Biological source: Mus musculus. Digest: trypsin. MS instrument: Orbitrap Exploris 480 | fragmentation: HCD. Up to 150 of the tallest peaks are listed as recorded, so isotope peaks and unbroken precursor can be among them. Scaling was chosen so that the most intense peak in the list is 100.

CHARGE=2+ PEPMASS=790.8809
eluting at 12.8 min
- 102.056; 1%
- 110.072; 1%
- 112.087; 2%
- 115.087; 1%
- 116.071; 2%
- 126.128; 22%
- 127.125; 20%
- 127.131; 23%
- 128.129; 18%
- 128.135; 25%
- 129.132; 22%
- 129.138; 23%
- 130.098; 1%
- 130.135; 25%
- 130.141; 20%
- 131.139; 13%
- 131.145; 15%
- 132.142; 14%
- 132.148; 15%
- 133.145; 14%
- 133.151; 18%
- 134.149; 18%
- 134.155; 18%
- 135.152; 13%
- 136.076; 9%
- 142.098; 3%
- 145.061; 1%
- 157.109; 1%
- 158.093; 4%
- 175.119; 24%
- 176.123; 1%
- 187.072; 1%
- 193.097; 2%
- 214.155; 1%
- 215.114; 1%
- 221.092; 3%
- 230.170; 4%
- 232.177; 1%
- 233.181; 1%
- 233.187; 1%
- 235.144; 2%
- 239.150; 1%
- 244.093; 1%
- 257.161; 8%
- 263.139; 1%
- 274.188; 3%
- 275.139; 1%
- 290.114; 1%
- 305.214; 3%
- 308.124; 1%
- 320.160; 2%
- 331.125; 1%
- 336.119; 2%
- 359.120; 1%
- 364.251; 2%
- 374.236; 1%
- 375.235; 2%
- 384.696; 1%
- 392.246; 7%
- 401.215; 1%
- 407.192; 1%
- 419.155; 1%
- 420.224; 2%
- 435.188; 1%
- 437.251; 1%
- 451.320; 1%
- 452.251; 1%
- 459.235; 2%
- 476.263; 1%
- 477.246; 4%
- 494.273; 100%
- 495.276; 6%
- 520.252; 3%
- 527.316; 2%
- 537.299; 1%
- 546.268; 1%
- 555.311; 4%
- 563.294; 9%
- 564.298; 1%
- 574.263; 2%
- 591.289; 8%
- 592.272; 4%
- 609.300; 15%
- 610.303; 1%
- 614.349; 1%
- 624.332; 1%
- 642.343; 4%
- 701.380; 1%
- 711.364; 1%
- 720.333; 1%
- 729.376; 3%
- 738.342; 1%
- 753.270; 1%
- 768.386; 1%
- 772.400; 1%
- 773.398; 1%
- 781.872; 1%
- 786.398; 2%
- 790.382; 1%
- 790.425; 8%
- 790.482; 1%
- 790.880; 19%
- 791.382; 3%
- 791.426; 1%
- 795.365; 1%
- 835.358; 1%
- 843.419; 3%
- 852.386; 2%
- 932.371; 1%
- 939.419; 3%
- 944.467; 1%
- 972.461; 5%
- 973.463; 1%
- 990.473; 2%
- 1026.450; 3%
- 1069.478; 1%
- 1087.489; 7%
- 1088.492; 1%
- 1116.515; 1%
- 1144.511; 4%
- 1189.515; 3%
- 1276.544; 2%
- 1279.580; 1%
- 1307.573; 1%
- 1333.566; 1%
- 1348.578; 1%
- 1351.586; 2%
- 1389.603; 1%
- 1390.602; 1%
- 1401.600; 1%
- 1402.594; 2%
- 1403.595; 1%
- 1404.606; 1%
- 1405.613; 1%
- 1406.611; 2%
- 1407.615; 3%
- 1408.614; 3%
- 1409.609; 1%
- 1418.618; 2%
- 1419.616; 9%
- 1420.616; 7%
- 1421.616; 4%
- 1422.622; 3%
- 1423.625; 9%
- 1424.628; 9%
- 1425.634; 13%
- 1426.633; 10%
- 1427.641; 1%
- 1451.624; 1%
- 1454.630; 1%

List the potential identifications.
(tmtpro)-SYSSGGEDGYVR
Posterior probability: 99%

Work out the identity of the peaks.
102.056	E immonium
112.087	R-NH3 immonium
126.128	reporter
127.125	reporter
127.131	reporter
128.129	reporter
128.135	reporter
129.132	reporter
129.138	reporter
130.135	reporter
130.141	reporter
131.139	reporter
131.145	reporter
132.142	reporter
132.148	reporter
133.145	reporter
133.151	reporter
134.149	reporter
134.155	reporter
135.152	reporter
136.076	Y immonium
145.061	SG internal
157.109	y_1-H2O
158.093	y_1-NH3
175.119	y_1
176.123	y_1 isotope
187.072	GE internal
193.097	GY-CO internal
221.092	GY internal
235.144	YV-CO internal
244.093	GGE internal
257.161	y_2-NH3
263.139	YV internal
274.188	y_2
305.214	intact tag
320.160	GYV internal
331.125	SGGE internal
336.119	DGY internal
359.120	GGED internal
364.251	a_1
392.246	b_1
420.224	y_3-NH3
435.188	DGYV internal
437.251	y_3
476.263	y_4-H2O
477.246	y_4-NH3
494.273	y_4
495.276	y_4 isotope
527.316	a_2
537.299	b_2-H2O
555.311	b_2
591.289	y_5-H2O
592.272	y_5-NH3
609.300	y_5
610.303	y_5 isotope
614.349	a_3
624.332	b_3-H2O
642.343	b_3
701.380	a_4
711.364	b_4-H2O
720.333	y_6-H2O
729.376	b_4
738.342	y_6
768.386	b_5-H2O
781.872	p-H2O^2+
786.398	b_5
790.880	p^2+
791.382	p^2+ isotope
795.365	y_7
835.358	y_8-NH3
843.419	b_6
852.386	y_8
939.419	y_9
944.467	a_7
972.461	b_7
973.463	b_7 isotope
1026.450	y_10
1069.478	b_8-H2O
1087.489	b_8
1088.492	b_8 isotope
1116.515	a_9
1144.511	b_9
1189.515	y_11
1279.580	a_10
1307.573	b_10

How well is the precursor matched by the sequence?
The deviation from the calculated m/z of 790.8792 is +2.1 ppm.

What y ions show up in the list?
y1, y2, y3, y4, y5, y6, y7, y8, y9, y10 and y11.

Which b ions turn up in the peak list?
b1, b2, b3, b4, b5, b6, b7, b8, b9 and b10.